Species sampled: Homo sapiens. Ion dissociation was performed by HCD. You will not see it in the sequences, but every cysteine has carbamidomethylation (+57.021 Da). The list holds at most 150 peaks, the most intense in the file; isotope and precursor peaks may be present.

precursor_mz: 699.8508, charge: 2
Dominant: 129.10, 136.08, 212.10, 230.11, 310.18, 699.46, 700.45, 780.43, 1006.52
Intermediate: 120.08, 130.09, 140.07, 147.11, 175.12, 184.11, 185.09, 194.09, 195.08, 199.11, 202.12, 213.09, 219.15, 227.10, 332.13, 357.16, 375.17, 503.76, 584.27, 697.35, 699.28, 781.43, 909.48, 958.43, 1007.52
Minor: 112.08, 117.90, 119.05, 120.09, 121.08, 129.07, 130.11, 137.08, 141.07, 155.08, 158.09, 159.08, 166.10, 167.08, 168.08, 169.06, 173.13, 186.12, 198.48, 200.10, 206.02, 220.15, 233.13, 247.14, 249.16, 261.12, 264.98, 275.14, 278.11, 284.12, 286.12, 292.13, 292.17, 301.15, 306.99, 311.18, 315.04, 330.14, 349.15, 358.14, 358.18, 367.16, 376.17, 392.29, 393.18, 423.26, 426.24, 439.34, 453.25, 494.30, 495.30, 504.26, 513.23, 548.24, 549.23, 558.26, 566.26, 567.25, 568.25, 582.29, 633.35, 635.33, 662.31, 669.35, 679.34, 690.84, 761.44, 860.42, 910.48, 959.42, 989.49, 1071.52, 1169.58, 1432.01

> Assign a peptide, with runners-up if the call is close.
QTYPEGTQAIYK 0.99

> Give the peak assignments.
ion	m/z
imm. Y	136.08
y9+	1006.52
y1-H2O+	129.10
y7+	780.43
y2+	310.18
b2-H2O+	212.10
b2+	230.11
b3-H2O+	375.17
y9+ M+1	1007.52
int PE	227.10
int PE-CO	199.11
y1-NH3+	130.09
y1+	147.11
b2-NH3+	213.09
y9++	503.76
b9-H2O+	958.43
int PEGTQA	584.27
y7+ M+1	781.43
a2+	202.12
y10+	1169.58
b3+	393.18
imm. Y M+1	137.08
y9++ M+1	504.26
int PEG	284.12
y4+	494.30
b9-H2O+ M+1	959.42
b10-H2O+	1071.52
y2+ M+1	311.18
b3-H2O+ M+1	376.17
int PEGTQ	513.23
y9-NH3+	989.49
y2-H2O+	292.17
precursor-H2O++	690.84
y3+	423.26
int YP-CO	233.13
int YP	261.12
int TQA	301.15
int QA	200.10
y1-H2O+ M+1	130.11
int GT	159.08
int GT-H2O	141.07

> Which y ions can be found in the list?
y1, y2, y3, y4, y7, y9 and y10.

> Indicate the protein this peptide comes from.
Complement factor H (CFH, P08603), residues 40 to 51.